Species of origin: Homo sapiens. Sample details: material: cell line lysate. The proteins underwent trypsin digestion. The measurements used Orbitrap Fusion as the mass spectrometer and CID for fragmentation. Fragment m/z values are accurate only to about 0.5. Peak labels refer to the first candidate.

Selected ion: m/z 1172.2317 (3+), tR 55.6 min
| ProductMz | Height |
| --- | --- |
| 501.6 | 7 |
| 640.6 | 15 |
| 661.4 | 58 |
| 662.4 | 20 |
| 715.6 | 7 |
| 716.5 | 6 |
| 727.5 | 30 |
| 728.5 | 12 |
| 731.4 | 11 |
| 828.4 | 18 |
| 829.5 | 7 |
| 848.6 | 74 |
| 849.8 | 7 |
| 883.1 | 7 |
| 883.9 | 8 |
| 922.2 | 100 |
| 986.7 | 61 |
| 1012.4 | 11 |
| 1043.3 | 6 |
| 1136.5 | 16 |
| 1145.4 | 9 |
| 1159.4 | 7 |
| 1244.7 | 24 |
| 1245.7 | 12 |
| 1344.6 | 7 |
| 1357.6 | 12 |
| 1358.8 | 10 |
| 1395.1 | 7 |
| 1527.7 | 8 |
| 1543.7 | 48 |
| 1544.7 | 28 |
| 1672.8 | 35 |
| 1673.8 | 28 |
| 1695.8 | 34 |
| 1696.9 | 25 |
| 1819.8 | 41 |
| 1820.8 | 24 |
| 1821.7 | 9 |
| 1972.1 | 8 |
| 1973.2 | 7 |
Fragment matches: 727.5 is y7+; 828.4 is y8+ +T; 1244.7 is y12+; 1357.6 is y13+ +I; 1527.7 is y15+ +GL; 1695.8 is y17+ +PA; 848.6 is y17++; 922.2 is y18++ +F; 1972.1 is y19+ +E; 986.7 is y19++; 1043.3 is y20++ +I; 661.4 is b3+ +[+229.1629]-QFR; 640.6 is b9++; 1543.7 is b11+ +C[+47.9847]I; 1672.8 is b12+ +E; 1819.8 is b13+ +F; 1136.5 is b18++; 1344.6 is b22++; 1395.1 is b23++ +T; 662.4 is b3+ 13C; 728.5 is y7+ 13C; 829.5 is y8+ 13C; 1245.7 is y12+ 13C; 1358.8 is y13+ 13C; 1544.7 is b11+ 13C; 1673.8 is b12+ 13C; 1696.9 is y17+ 13C; 1820.8 is b13+ 13C; 1973.2 is y19+ 13C
Possible sequences:
  [+229.1629]-QFRPPM[+15.9949]GGYC[+47.9847]IEFPAGLIDDGETPEAAALR: very low
Measured neutral mass: 3513.673 Da